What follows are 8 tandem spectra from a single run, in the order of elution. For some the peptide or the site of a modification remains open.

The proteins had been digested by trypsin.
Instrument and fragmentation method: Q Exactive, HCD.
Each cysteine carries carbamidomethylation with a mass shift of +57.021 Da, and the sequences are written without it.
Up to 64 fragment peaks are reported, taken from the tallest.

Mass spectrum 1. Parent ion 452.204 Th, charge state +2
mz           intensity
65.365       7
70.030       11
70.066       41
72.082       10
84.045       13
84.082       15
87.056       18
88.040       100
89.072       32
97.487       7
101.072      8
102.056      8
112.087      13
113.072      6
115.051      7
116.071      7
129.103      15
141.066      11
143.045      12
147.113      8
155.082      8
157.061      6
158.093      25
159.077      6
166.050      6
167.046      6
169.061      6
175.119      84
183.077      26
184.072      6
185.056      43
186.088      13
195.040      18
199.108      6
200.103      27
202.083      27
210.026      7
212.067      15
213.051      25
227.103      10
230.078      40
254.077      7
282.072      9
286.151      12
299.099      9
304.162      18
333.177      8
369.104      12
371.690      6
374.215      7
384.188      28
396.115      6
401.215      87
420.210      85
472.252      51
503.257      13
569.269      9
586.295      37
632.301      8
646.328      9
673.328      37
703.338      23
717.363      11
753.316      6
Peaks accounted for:
175.119 y1 +R
304.162 y2 +E
401.215 y3 +P
472.252 y4 +A
586.295 y5 +N
673.328 y6 +S
230.078 b2 +DN
158.093 y1-NH3
286.151 y2-H2O
384.188 y3-NH3
569.269 y5-NH3
212.067 b2-H2O
213.051 b2-NH3
299.099 b3-H2O
88.040 a1
202.083 a2
186.088 internal-NA
199.108 internal-PE-CO
227.103 internal-PE
70.066 Imm-P
84.045 Imm-E-H2O
87.056 Imm-N
102.056 Imm-E
112.087 Imm-R-NH3
Best candidate: DNSNAPER as its M+1 isotope [0.99]
Cleavages seen: 6 of 7

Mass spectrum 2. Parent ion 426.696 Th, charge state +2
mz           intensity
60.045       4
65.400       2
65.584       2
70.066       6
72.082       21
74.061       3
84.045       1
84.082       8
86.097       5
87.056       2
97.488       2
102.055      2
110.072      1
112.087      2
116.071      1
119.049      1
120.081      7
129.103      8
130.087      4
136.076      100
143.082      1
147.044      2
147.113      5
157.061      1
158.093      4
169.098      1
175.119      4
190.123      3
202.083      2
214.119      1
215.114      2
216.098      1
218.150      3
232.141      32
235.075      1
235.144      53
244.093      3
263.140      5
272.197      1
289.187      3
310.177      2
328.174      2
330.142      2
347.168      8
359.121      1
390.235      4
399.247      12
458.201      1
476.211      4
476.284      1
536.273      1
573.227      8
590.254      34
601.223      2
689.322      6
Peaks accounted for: none
Best candidate: unknown

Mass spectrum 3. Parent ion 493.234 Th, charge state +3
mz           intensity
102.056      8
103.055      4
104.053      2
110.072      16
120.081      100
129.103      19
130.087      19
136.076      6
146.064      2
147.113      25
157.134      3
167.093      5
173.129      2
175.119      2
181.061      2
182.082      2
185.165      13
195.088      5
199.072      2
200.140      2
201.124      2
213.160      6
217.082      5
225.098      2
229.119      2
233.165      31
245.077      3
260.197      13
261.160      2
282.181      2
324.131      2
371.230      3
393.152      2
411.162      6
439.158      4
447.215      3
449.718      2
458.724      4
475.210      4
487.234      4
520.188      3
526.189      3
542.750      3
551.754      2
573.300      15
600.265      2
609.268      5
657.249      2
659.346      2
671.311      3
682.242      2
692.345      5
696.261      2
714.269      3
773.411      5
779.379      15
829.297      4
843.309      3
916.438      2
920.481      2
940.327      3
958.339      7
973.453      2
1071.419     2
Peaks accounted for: none
Best candidate: no peptide assigned

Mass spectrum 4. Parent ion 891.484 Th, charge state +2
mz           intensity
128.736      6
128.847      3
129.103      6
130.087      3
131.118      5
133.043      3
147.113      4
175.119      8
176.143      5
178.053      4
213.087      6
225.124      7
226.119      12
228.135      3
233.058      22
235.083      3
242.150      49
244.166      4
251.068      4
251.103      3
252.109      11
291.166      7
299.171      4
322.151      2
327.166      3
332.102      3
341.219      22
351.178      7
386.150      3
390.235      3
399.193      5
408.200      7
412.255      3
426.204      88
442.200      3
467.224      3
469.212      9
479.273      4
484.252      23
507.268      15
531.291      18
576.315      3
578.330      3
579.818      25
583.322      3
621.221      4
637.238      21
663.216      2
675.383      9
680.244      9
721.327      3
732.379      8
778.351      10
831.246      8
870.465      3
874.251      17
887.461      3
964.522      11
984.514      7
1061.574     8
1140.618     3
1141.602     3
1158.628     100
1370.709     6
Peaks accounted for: none
Best candidate: no reliable match

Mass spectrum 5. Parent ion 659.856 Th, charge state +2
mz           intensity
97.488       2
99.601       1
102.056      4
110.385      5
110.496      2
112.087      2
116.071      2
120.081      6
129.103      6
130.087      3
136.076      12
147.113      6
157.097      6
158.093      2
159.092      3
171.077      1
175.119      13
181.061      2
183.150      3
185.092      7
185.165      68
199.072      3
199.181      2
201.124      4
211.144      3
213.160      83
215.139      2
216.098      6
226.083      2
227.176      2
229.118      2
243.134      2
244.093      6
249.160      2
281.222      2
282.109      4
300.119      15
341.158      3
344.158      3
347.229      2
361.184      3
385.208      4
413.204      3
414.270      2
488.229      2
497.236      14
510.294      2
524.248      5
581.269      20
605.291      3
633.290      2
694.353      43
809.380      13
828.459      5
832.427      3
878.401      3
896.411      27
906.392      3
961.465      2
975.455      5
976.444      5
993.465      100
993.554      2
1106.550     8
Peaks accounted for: none
Best candidate: unknown

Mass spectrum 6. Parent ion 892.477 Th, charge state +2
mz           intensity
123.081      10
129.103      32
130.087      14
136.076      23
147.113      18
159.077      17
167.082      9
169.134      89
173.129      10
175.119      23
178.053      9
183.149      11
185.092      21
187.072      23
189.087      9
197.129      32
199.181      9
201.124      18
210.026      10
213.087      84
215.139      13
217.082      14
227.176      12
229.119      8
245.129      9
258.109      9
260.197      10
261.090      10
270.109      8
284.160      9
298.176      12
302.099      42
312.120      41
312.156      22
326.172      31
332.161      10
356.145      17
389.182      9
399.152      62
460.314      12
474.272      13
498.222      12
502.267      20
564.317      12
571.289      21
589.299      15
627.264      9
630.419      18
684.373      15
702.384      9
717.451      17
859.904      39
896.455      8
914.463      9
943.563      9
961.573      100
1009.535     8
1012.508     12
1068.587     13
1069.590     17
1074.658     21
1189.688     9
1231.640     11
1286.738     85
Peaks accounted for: none
Best candidate: no confident match

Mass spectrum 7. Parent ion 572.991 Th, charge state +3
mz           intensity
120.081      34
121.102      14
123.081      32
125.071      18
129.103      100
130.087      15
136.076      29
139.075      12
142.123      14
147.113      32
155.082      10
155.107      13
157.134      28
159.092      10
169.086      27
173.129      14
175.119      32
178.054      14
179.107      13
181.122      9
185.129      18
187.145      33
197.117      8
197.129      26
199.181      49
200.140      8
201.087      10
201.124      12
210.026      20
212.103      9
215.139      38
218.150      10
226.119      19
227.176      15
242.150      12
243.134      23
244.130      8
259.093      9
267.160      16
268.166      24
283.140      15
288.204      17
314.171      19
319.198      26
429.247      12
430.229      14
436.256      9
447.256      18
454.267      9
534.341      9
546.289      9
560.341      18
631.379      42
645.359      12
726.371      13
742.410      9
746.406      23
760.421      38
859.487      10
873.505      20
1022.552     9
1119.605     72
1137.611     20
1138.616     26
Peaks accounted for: none
Best candidate: unknown

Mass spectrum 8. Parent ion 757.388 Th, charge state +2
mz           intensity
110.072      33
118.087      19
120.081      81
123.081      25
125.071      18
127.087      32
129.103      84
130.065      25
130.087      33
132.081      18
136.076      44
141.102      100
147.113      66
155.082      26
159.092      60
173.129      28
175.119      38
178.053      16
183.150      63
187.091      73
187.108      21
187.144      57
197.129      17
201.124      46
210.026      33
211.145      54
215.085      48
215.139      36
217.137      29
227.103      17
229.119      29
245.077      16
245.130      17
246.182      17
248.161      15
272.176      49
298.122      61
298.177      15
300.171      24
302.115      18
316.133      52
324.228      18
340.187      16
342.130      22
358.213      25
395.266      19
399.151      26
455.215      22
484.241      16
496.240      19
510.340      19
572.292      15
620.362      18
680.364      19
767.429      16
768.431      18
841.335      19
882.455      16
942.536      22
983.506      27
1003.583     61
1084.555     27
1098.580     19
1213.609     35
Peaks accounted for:
147.113 y1 +K
510.340 y4 +HLL
768.431 y6 +EE
1098.580 y9 +TTQ
1213.609 y10 +D
300.171 b2 +IW
129.103 y1-H2O
130.087 y1-NH3
272.176 a2
110.072 Imm-H
159.092 Imm-W
Best candidate: IWDTTQEEHLLK as its M+1 isotope [0.60]